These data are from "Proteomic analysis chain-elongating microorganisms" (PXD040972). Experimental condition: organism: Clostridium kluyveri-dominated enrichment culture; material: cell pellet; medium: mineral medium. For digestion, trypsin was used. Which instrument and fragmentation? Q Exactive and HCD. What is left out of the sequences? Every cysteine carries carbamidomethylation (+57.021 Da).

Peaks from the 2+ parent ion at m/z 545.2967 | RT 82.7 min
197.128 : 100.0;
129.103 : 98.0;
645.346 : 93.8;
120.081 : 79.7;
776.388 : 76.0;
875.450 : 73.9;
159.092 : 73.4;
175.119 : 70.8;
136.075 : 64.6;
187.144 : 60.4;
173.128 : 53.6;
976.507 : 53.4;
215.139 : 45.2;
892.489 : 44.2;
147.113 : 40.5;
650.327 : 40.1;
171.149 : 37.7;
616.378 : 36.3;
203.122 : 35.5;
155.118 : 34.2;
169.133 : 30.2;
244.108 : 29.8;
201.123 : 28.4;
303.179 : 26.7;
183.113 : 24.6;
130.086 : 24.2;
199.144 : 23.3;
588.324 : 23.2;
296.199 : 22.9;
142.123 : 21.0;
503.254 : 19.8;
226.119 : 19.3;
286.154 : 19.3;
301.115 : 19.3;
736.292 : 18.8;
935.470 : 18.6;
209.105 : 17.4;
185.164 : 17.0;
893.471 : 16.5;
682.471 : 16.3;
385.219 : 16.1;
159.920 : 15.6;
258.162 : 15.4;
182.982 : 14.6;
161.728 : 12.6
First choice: ITVMGWVQR (confidence 99%)
Modifications: none
Molecular formula: C49H80N14O12S
Calculated monoisotopic mass: 1088.5801 Da
Error: -1.1 ppm
Share of listed intensity explained: 52%
Cleavages seen: 7 of 8
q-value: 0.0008
Observed mass: 1088.579 Da
Interpreted peaks: W immonium = 159.092, internal TV-CO = 173.128, y1 = 175.119, internal TV-H2O = 183.113, a2 = 187.144, b2-H2O = 197.128, internal TV = 201.123, b2 = 215.139, internal GW = 244.108, y2-NH3 = 286.154, b3-H2O = 296.199, y2 = 303.179, y3-NH3 = 385.219, y4 = 588.324, y5 = 645.346, y6 = 776.388, y7 = 875.450, y8 = 976.507